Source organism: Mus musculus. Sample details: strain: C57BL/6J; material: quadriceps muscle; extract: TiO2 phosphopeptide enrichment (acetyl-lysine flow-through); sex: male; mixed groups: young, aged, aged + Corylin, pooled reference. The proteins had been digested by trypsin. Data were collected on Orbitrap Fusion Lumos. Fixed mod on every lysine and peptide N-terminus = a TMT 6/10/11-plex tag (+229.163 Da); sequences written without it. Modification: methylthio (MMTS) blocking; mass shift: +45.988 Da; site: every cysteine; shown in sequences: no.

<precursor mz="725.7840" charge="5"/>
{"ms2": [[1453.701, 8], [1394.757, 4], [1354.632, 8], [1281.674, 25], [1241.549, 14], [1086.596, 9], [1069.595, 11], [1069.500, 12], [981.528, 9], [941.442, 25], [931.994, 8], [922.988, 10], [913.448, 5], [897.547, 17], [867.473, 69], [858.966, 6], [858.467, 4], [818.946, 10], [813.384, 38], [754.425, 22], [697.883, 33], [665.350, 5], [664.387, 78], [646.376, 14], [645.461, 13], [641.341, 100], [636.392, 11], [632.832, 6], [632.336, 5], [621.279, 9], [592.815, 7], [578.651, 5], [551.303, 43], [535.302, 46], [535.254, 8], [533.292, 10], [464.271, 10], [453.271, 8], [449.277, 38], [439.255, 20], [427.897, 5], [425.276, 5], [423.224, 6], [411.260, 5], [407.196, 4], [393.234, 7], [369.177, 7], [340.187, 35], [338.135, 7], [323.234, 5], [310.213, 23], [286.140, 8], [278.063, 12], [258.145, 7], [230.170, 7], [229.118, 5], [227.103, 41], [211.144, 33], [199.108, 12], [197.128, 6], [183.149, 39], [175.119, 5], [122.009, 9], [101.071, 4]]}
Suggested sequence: YASICQQN(deam)GIVPIVEPEILPDGDHDLKR
Probability correct: 95%
Modifications: deamidation on N8 | Molecular formula: C154[13C]8H260N38[15N]2O49S2 | Monoisotopic mass: 3623.8733 Da | Precursor mass error: +2.8 ppm | Explained intensity: 94% | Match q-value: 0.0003 | Residues the ladder does not order: N8-G9, P12-I13, G22-D23, H24-D25, L26-K27
Annotated peaks: 101.071 (imm(Q)), 175.119 (y1), 183.149 (internal PI-CO), 197.128 (internal VP), 199.108 (internal EP-CO), 211.144 (internal PI), 227.103 (internal EP), 229.118 (internal VE), 230.170 (tag ion), 278.063 (internal CQ), 286.140 (internal N(deam)GI), 310.213 (internal IVP), 323.234 (y3(2+)), 340.187 (internal PEI), 393.234 (b1), 427.897 (y9(3+)), 439.255 (internal PIVE), 449.277 (y5(2+)), 453.271 (internal PEIL), 464.271 (b2), 533.292 (b3-H2O), 535.302 (y7(2+)), 551.303 (b3), 578.651 (y13(3+)), 592.815 (y8(2+)), 632.336 (y9-H2O(2+)), 632.832 (y9-NH3(2+)), 636.392 (a4), 641.341 (y9(2+)), 645.461 (y3), 646.376 (b4-H2O), 664.387 (b4), 665.350 (internal PIVEPE), 697.883 (y10(2+)), 754.425 (y11(2+)), 813.384 (b5), 818.946 (y12(2+)), 858.467 (y13-H2O(2+)), 858.966 (y13-NH3(2+)), 867.473 (y13(2+)), 897.547 (y5), 913.448 (a6), 922.988 (y14-H2O(2+)), 931.994 (y14(2+)), 941.442 (b6), 981.528 (y15(2+)), 1069.500 (b7), 1069.595 (y7), 1086.596 (y17(2+)), 1241.549 (b9), 1281.674 (y9), 1354.632 (b10), 1394.757 (y10), 1453.701 (b11)